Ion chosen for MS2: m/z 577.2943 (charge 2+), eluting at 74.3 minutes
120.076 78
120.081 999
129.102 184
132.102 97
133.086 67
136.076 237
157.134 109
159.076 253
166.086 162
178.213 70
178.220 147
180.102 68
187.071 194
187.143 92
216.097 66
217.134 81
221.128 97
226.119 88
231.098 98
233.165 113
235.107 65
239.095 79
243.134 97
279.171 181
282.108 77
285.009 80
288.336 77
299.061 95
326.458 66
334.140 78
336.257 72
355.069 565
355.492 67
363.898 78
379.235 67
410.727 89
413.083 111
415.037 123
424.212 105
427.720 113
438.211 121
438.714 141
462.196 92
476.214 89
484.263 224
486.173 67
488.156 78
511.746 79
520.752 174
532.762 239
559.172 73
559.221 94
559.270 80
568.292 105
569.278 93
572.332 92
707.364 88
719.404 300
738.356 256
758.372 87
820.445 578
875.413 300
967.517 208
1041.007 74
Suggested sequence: DAFTFRHFL (prob. 99%)
Elemental formula: C56H76N14O13
Backbone bonds with an ion: 7 of 8
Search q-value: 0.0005
Protein match: Kelch-like protein 26 (KLHL26, Q53HC5)
Residues: 185-193
Precursor neutral mass: 1152.574 Da
Order not shown by the fragments: D1-A2
Peak assignments: F immonium (120.081), y(6) (820.445), b(7) (875.413), y(5) (719.404), b(6) (738.356), a(2) (159.076), y(7)++ (484.263), y(7) (967.517), b(2) (187.071), y(2) (279.171), b(7)++ (438.211), precursor-H2O++ (568.292), y(1) (132.102), y(4) (572.332), y(6)++ (410.727), b(8)++ (511.746), b(3) (334.140)

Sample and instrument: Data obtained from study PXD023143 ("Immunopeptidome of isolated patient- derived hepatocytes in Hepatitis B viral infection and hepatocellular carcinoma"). In terms of species, the sample is from Homo sapiens. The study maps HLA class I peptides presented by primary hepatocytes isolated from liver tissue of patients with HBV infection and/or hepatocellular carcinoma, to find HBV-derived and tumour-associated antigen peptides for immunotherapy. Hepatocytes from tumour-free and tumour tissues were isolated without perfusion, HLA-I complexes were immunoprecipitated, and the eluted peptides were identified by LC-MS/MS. Sample conditions: extract: HLA-I bound peptides (immunoprecipitation). The peptides were measured without protease digestion. Acquired on Orbitrap Fusion Lumos with HCD.